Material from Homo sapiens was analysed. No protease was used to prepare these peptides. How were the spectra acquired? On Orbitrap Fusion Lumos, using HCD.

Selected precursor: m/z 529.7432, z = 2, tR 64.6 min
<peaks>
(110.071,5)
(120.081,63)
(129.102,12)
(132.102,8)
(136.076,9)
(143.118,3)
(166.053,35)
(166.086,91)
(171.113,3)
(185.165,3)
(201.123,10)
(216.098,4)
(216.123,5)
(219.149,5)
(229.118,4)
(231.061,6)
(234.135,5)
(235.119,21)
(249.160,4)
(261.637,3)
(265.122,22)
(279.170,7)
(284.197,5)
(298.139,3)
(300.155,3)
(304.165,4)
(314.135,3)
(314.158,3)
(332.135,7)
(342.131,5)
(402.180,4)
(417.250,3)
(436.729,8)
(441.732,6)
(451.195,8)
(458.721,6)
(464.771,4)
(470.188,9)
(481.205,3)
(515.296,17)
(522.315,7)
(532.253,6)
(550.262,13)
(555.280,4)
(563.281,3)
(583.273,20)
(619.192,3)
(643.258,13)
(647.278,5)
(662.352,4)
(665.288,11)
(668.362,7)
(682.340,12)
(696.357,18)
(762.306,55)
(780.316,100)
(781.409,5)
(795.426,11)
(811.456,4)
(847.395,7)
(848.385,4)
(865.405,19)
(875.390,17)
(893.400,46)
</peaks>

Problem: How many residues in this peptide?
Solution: 9 residues long.

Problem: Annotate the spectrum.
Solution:
166.086	y1 +F
279.170	y2 +L
235.119	b2 +HP
451.195	b4 +DT
550.262	b5 +V
665.288	b6 +D
780.316	b7 +D
893.400	b8 +L
332.135	b3-H2O
532.253	b5-H2O
647.278	b6-H2O
762.306	b7-H2O
875.390	b8-H2O
865.405	a8
201.123	internal TV
229.118	internal DL
231.061	internal DD
314.135	internal PDT
643.258	internal PDTVDD
110.071	Imm-H
120.081	Imm-F

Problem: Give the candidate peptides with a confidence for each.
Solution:
#1 HPDTVDDLF, probability 0.99